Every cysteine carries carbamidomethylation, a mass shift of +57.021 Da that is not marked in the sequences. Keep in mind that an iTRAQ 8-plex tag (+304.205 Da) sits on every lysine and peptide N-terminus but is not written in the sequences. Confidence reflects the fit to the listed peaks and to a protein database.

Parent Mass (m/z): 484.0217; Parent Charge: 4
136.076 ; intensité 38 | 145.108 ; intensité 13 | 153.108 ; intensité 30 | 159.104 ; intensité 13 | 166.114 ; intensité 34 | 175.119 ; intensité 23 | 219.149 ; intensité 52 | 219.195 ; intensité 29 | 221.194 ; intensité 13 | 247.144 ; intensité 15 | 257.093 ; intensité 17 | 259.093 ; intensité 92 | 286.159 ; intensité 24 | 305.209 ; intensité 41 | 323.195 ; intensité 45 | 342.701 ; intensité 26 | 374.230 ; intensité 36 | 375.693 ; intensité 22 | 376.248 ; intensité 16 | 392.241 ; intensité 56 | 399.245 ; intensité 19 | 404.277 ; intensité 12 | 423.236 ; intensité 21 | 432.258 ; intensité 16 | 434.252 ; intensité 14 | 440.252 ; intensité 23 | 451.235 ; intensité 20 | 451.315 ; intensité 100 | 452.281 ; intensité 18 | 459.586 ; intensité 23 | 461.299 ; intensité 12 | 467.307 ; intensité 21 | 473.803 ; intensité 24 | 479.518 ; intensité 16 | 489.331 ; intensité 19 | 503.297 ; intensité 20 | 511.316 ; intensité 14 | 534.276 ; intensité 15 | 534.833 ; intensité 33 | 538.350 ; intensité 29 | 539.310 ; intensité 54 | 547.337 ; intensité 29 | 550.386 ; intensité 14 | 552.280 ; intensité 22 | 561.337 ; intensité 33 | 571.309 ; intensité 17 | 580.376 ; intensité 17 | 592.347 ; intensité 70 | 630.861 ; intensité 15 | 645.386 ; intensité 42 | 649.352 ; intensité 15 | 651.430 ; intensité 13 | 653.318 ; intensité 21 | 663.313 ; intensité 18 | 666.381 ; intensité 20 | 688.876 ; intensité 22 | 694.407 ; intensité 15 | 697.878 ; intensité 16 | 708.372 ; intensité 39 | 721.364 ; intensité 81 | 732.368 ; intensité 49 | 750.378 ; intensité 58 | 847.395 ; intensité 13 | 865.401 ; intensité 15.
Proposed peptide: SFPKDPTEFTR [99%]
PTMs: only the fixed ones
Mass error: +0.5 ppm
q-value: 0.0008
Species: Phaeodactylum tricornutum
Precursor neutral mass: 1932.058 Da
Fragment annotation:
136.076 ; intensité 38 none | 145.108 ; intensité 13 none | 153.108 ; intensité 30 none | 159.104 ; intensité 13 none | 166.114 ; intensité 34 none | 175.119 ; intensité 23 y1 | 219.149 ; intensité 52 none | 219.195 ; intensité 29 none | 221.194 ; intensité 13 none | 247.144 ; intensité 15 none | 257.093 ; intensité 17 none | 259.093 ; intensité 92 none | 286.159 ; intensité 24 none | 305.209 ; intensité 41 cleaved tag | 323.195 ; intensité 45 none | 342.701 ; intensité 26 none | 374.230 ; intensité 36 none | 375.693 ; intensité 22 y6++ | 376.248 ; intensité 16 none | 392.241 ; intensité 56 b1 | 399.245 ; intensité 19 none | 404.277 ; intensité 12 none | 423.236 ; intensité 21 y3 | 432.258 ; intensité 16 none | 434.252 ; intensité 14 none | 440.252 ; intensité 23 none | 451.235 ; intensité 20 none | 451.315 ; intensité 100 none | 452.281 ; intensité 18 none | 459.586 ; intensité 23 none | 461.299 ; intensité 12 none | 467.307 ; intensité 21 none | 473.803 ; intensité 24 none | 479.518 ; intensité 16 precursor-H2O++++ | 489.331 ; intensité 19 none | 503.297 ; intensité 20 none | 511.316 ; intensité 14 a2 | 534.276 ; intensité 15 y4-H2O | 534.833 ; intensité 33 b4++ | 538.350 ; intensité 29 none | 539.310 ; intensité 54 b2 | 547.337 ; intensité 29 none | 550.386 ; intensité 14 none | 552.280 ; intensité 22 y4 | 561.337 ; intensité 33 none | 571.309 ; intensité 17 none | 580.376 ; intensité 17 none | 592.347 ; intensité 70 b5++ | 630.861 ; intensité 15 none | 645.386 ; intensité 42 internal-PKD | 649.352 ; intensité 15 y8++ | 651.430 ; intensité 13 none | 653.318 ; intensité 21 y5 | 663.313 ; intensité 18 none | 666.381 ; intensité 20 none | 688.876 ; intensité 22 y9-H2O++ | 694.407 ; intensité 15 none | 697.878 ; intensité 16 y9++ | 708.372 ; intensité 39 none | 721.364 ; intensité 81 none | 732.368 ; intensité 49 y6-H2O | 750.378 ; intensité 58 y6 | 847.395 ; intensité 13 y7-H2O | 865.401 ; intensité 15 y7.

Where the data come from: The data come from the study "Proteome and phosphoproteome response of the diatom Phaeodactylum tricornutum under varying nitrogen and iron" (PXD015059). The sample is from Phaeodactylum tricornutum. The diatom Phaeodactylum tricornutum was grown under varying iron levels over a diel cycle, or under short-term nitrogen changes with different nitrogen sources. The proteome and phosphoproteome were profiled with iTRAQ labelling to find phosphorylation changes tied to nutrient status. The sample: material: cells. The peptides result from digestion with trypsin. Which instrument? LTQ Orbitrap Velos.